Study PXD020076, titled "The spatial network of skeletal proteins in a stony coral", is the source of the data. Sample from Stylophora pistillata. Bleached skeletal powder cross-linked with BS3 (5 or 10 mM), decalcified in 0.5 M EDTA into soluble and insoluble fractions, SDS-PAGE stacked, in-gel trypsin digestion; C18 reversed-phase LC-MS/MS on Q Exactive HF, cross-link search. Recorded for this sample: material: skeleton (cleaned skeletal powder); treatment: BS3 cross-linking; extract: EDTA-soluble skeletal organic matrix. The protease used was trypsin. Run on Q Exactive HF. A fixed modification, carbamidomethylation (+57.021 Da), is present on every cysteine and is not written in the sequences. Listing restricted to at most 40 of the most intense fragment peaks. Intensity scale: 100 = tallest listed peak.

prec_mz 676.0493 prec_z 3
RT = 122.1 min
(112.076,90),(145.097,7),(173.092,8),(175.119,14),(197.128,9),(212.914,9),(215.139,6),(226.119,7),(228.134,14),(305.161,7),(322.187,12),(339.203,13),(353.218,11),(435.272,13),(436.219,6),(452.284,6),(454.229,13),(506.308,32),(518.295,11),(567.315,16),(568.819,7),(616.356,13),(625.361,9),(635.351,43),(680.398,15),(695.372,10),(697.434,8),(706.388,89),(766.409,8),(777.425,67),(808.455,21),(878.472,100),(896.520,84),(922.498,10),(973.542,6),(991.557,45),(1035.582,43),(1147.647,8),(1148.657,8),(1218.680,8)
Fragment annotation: 878.472: y8, 706.388: y6, 777.425: y7, 991.557: y9, 635.351: y5, 1035.582: b10, 506.308: y4, 808.455: b8, 567.315: b6, 680.398: b7, 228.134: internal AK(+27.99), 175.119: y1, 616.356: b12-H2O(2+), 339.203: b4, 454.229: internal PGAID, 435.272: y3, 322.187: y2, 518.295: b10(2+), 625.361: b12(2+), 197.128: internal LT-H2O, 173.092: internal TA, 1148.657: b11, 1147.647: y10, 1218.680: y11, 145.097: internal TA-CO, 226.119: internal PGA, 305.161: y2-NH3, 452.284: b5, 215.139: internal LT, 973.542: y9-H2O
Top candidate: IPGAIDLQAK(+27.99)LTAAEALFR
Match confidence: 0.90
Modified residues: formylation on K10; Formula: C92H152N24O27; Cleavages seen: 15 of 18; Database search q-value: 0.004; Taxon: Stylophora pistillata; Residues whose order the peaks leave open: I1-A4